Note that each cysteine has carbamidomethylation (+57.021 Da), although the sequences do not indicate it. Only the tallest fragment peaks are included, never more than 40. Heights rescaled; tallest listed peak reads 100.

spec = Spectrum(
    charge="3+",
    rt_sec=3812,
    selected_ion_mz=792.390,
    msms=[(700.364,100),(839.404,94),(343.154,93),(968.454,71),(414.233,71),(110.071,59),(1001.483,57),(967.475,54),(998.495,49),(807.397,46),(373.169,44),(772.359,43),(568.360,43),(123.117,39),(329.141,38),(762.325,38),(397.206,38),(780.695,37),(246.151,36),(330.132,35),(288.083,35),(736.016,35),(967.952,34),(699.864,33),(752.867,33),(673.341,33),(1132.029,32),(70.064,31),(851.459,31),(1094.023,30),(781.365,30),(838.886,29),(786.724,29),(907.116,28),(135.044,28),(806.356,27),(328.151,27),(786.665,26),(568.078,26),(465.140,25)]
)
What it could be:
1. LGGDVGTVDVDVYSADGSHIATAR (confidence 0.60)
Precursor neutral mass: 2374.148 Da
Annotation: 110.071 imm(H), 246.151 y2, 786.724 precursor-NH3 3+, 838.886 y16 2+, 967.475 y19 2+, 998.495 y10, 1094.023 y22-H2O 2+

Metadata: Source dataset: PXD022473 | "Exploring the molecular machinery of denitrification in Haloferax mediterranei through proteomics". organism=Haloferax mediterranei ATCC 33500. Conditions of this sample: strain: R-4 (ATCC 33500); material: membrane fraction (detergent micelles); genotype: wild type; treatment: anaerobic with 50 mM nitrate (denitrifying); time: 6 days anaerobic incubation; medium: 20% salt water with 0.5% yeast extract; extract: Triton X-100 solubilised membrane proteins; method: reversed-phase peptide LC, positive ESI QTOF, Auto MS/MS. enzyme=trypsin. Fragmentation = CID.